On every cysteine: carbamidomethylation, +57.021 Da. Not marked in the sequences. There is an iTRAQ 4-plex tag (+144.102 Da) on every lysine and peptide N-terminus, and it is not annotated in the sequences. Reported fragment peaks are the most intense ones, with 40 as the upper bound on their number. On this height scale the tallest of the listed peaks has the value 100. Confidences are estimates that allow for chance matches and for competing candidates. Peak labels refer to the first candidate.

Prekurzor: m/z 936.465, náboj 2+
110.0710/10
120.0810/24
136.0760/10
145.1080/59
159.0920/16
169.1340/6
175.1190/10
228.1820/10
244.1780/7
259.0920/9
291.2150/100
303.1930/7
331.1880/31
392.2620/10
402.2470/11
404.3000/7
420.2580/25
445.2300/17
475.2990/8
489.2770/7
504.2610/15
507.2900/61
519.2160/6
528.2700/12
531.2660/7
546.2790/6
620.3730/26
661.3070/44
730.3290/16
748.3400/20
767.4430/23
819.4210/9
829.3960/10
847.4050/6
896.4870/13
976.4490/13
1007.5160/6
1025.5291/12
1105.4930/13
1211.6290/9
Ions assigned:
m/z 291.2150: y1+
m/z 420.2580: y2+
m/z 507.2900: y3+
m/z 620.3730: y4+
m/z 767.4430: y5+
m/z 896.4870: y6+
m/z 1025.5291: y7+
m/z 1211.6290: y9+
m/z 331.1880: b1+
m/z 445.2300: b2+
m/z 546.2790: b3+
m/z 661.3070: b4+
m/z 748.3400: b5+
m/z 847.4050: b6+
m/z 976.4490: b7+
m/z 1105.4930: b8+
m/z 402.2470: y2-H2O+
m/z 489.2770: y3-H2O+
m/z 1007.5160: y7-H2O+
m/z 504.2610: y7-H2O++
m/z 528.2700: b3-H2O+
m/z 730.3290: b5-H2O+
m/z 829.3960: b6-H2O+
m/z 303.1930: a1+
m/z 259.0920: int. EE
m/z 120.0810: Imm-F
m/z 159.0920: Imm-W
m/z 145.1080: intact tag
First choice: WNTDSVEEFLSEK 99%
Formula: C78[13C]6H126N18[15N]2O28 | Theoretical neutral mass: 1870.9192 Da | Explained intensity: 86% | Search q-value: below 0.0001 | Protein: Selenoprotein F (Selenof, Q9ERR7) | Position in protein: 146-158 | Protein's organism: Mus musculus | Observed mass: 1870.915 Da | Residues the ladder does not order: none

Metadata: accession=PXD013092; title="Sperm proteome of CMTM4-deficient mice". The sample under study is from Mus musculus. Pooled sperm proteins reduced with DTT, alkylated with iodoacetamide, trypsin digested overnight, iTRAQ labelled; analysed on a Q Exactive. Conditions of this sample: material: sperm; itraq mix: Cmtm4 knockout and wild type. Digestion protease: trypsin. The mass spectrometer was Q Exactive.